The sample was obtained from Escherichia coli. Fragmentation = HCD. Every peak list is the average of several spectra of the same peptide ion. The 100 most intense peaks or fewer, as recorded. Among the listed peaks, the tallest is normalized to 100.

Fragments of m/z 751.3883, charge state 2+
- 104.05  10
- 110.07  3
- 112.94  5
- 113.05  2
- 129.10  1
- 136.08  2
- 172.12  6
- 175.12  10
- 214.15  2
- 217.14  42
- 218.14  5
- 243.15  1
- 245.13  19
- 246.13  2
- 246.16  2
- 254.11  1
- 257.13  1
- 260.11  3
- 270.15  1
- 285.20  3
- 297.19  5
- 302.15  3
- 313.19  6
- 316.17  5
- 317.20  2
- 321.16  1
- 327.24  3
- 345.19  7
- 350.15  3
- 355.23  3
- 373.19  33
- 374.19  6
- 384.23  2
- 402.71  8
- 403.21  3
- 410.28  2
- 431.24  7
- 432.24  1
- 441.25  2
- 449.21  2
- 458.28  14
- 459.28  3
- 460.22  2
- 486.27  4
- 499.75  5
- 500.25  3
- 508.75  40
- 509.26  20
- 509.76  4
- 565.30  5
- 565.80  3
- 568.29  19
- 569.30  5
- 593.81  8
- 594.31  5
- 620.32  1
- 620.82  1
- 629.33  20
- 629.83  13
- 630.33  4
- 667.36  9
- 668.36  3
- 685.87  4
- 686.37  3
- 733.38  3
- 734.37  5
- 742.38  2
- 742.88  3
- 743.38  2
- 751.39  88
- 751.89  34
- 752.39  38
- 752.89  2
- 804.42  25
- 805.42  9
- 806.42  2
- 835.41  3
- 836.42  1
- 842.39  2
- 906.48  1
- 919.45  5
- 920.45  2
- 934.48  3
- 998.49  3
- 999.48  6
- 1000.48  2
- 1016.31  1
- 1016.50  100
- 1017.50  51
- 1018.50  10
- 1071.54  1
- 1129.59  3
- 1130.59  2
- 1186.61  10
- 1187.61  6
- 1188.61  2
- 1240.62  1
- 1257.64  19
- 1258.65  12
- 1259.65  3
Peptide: MIAGLPDHVHNAAR - firm
PTMs: none
Calculated mass: 1500.7620 Da
Share of listed intensity explained: 92%
Backbone bonds with an ion: 13 of 13
Protein's organism: Escherichia coli
Annotation: 175.12 is y1 +R, 246.16 is y2 +A, 317.20 is y3 +A, 431.24 is y4 +N, 568.29 is y5 +H, 667.36 is y6 +V, 804.42 is y7 +H, 402.71 is y7^2, 919.45 is y8 +D, 460.22 is y8^2, 1016.50 is y9 +P, 508.75 is y9^2, 1129.59 is y10 +L, 565.30 is y10^2, 1186.61 is y11 +G, 593.81 is y11^2, 1257.64 is y12 +A, 629.33 is y12^2, 685.87 is y13^2 +I, 245.13 is b2 +MI, 316.17 is b3 +A, 373.19 is b4 +G, 486.27 is b5 +L, 835.41 is b8 +PDH, 934.48 is b9 +V, 1071.54 is b10 +H, 998.49 is y9-18, 999.48 is y9-17, 499.75 is y9-18^2, 1240.62 is y12-17, 217.14 is a2, 345.19 is a4, 458.28 is a5, 906.48 is a9, 742.38 is parent-18^2, 751.39 is parent^2, 350.15 is int(PDH), 355.23 is int(IAGL), 374.19 is int(HVH), 449.21 is int(PDHV), 104.05 is imm(M), 110.07 is imm(H), 218.14 is a2 isotope, 246.13 is b2 isotope, 403.21 is y7^2 isotope, 432.24 is y4 isotope, 459.28 is a5 isotope, 500.25 is y9-18^2 isotope, 509.26 is y9^2 isotope, 509.76 is y9^2 2nd isotope, 565.80 is y10^2 isotope, 569.30 is y5 isotope, 594.31 is y11^2 isotope, 629.83 is y12^2 isotope, 630.33 is y12^2 2nd isotope, 668.36 is y6 isotope, 686.37 is y13^2 isotope, 742.88 is parent-18^2 isotope, 743.38 is parent-18^2 2nd isotope, 751.89 is parent^2 isotope, 752.39 is parent^2 2nd isotope, 752.89 is parent^2 3rd isotope, 805.42 is y7 isotope, 806.42 is y7 2nd isotope, 836.42 is b8 isotope, 920.45 is y8 isotope, 1000.48 is y9-17 isotope, 1017.50 is y9 isotope, 1018.50 is y9 2nd isotope, 1130.59 is y10 isotope, 1187.61 is y11 isotope, 1188.61 is y11 2nd isotope, 1258.65 is y12 isotope, 1259.65 is y12 2nd isotope